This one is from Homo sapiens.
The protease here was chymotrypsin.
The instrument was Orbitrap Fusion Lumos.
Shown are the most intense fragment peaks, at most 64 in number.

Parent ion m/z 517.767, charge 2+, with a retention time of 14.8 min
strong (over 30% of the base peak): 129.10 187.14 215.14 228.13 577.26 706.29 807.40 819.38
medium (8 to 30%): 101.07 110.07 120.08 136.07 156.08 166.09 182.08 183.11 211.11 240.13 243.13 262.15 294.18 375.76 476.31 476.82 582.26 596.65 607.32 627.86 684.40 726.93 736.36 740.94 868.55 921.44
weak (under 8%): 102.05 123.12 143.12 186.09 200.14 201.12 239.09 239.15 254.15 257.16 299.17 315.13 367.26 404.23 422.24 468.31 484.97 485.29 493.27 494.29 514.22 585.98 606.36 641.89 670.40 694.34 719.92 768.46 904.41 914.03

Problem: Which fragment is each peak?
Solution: {"101.07": "imm. Q", "102.05": "imm. E", "120.08": "imm. F", "166.09": "y1", "200.14": "a2", "211.11": "b2-NH3", "228.13": "b2", "294.18": "y2", "299.17": "b3", "315.13": "int(NAE)", "404.23": "y3-H2O", "422.24": "y3", "493.27": "y4", "607.32": "y5", "736.36": "y6", "807.40": "y7", "904.41": "y8-NH3", "921.44": "y8"}

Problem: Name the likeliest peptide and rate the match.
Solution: LNAENAQKF (99%)

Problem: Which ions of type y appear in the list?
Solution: y1, y2, y3, y4, y5, y6, y7 and y8.

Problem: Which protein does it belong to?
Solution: Ran-specific GTPase-activating protein (RANBP1, P43487), residues 143 to 151.